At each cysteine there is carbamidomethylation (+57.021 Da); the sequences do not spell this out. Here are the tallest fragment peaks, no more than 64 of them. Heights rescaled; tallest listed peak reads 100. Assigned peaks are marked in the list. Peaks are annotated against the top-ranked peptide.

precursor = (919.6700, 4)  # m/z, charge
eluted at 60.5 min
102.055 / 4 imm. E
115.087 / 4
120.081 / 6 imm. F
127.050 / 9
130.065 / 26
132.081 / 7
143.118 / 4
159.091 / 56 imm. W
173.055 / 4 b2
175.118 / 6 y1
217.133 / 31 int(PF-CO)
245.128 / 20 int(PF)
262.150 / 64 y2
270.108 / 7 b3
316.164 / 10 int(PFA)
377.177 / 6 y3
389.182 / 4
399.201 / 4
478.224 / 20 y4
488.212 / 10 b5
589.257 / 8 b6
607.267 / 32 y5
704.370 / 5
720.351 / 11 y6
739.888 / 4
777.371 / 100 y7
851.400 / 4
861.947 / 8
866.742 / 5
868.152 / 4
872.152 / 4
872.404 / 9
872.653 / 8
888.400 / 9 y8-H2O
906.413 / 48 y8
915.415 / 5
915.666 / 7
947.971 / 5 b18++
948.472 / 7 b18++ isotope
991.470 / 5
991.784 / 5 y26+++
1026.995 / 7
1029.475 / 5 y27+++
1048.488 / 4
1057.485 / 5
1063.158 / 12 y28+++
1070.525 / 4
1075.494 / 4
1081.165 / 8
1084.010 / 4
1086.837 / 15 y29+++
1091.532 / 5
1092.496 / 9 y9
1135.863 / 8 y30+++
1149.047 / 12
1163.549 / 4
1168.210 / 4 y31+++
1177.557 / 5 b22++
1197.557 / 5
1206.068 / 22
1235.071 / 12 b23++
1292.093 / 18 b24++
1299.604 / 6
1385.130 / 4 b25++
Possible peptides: {"GDPFATLSARPSTQPRPDSWGEDNWEGLETDSR as its M+1 isotope": "strong"}
Modified residues: none | Calculated mass: 3673.6669 Da | Matched intensity: 72% | Cleavages seen: 18 of 32 | Source protein: N-terminal kinase-like protein (SCYL1, Q96KG9) | Taxon: Homo sapiens

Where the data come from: The sample originates from Homo sapiens. The sample: strain: HEK293; material: cells; extract: total proteome; method: SILAC labelling; fraction: 08. The digest was prepared with trypsin. Fragmentation was carried out by HCD.